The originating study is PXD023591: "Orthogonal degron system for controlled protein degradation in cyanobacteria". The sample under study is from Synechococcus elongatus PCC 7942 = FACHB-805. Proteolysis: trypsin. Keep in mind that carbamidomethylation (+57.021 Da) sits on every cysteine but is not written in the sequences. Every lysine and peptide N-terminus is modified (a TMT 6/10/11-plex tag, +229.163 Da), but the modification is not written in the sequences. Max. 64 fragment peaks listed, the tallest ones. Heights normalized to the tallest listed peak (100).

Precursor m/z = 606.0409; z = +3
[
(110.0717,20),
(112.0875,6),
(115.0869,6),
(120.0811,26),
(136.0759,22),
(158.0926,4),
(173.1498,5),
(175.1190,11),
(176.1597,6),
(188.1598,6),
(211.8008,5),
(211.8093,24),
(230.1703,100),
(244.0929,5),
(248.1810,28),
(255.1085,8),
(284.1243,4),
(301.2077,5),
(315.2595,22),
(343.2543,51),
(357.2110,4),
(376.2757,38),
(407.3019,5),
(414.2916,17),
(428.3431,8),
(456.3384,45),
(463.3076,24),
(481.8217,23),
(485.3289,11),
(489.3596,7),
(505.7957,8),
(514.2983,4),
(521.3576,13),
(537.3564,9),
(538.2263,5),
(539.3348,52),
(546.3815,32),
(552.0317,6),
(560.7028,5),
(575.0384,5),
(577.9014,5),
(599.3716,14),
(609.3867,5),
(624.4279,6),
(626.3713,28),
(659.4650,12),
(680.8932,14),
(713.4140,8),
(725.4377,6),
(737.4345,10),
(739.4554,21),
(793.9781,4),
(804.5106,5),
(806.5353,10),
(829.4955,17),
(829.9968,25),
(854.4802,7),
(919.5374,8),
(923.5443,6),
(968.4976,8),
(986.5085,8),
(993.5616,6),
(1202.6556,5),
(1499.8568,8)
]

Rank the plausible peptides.
LLPADDRFIGIK 99%

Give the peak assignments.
{"y1": 376.28, "y2": 489.36, "y3": 546.38, "y4": 659.47, "y5": 806.54, "y6^2": 481.82, "y7^2": 539.33, "y10^2": 680.89, "y11^2": 737.43, "b1": 343.25, "b2": 456.34, "b4": 624.43, "b5": 739.46, "b6": 854.48, "b7^2": 505.80, "b7-NH3": 993.56, "a1": 315.26, "a2": 428.34, "int PAD": 284.12, "imm R-NH3": 112.09, "imm F": 120.08, "tag ion": 230.17}

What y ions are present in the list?
y1, y2, y3, y4, y5, y6, y7, y10 and y11.